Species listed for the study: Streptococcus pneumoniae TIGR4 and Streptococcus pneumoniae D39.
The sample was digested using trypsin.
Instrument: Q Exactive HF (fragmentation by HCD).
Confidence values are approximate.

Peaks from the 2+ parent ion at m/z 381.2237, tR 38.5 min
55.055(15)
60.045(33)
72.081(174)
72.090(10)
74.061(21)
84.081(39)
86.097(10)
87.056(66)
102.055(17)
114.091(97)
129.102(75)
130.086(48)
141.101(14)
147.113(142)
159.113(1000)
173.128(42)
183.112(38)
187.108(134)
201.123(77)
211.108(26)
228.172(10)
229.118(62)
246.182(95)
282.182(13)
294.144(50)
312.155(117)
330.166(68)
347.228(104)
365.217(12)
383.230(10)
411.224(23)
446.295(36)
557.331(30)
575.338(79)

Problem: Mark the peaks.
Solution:
mz,ion
147.11,y1 +K
246.18,y2 +V
347.23,y3 +T
446.30,y4 +V
575.34,y5 +E
187.11,b2 +SV
129.10,y1-H2O
130.09,y1-NH3
228.17,y2-H2O
557.33,y5-H2O
60.05,a1
159.11,a2
173.13,internal VT-CO
183.11,internal VT-H2O
201.12,internal VT
211.11,internal VE-H2O
229.12,internal VE
312.16,internal EVT-H2O
330.17,internal EVT
72.08,imm. V
74.06,imm. T
84.08,imm. K-NH3
102.06,imm. E

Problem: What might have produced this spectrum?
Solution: SVEVTVK, probability 99%